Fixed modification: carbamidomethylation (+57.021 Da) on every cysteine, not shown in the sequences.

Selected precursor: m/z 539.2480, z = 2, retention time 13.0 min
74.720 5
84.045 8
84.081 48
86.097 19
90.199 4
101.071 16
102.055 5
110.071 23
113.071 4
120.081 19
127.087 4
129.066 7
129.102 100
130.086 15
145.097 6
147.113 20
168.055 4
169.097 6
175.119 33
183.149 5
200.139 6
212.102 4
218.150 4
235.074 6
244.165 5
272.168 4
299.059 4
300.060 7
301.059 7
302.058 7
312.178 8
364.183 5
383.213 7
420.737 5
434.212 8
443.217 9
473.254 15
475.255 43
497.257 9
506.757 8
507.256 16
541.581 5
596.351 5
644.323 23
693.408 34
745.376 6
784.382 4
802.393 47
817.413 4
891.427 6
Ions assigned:
175.119	y1
312.178	y2
383.213	y3
497.257	y4
644.323	y5
745.376	y6
802.393	y7
129.066	b2
364.183	y6-H2O 2+
784.382	y7-H2O
212.102	b3-CH4SO
101.071	a2
110.071	Imm-H
120.081	Imm-F
ID: GAM[Oxidation]GTFNAHR - confident
Modified residues: oxidation on M3 | Molecular formula: C44H68N16O14S | Calculated mass: 1076.4822 Da | Precursor mass error: -0.7 ppm | Intensity explained: 31% | Bonds covered: 8 of 9 | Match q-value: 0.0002 | Neutral mass: 1076.481 Da

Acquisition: The specimen is from Mytilus edulis. Conditions of this sample: material: digestive gland mitochondria; extract: phosphoprotein enrichment; treatment: hypoxia-reoxygenation (10 min anoxia, 15 min reoxygenation). Proteolysis: trypsin. Measured on Q Exactive.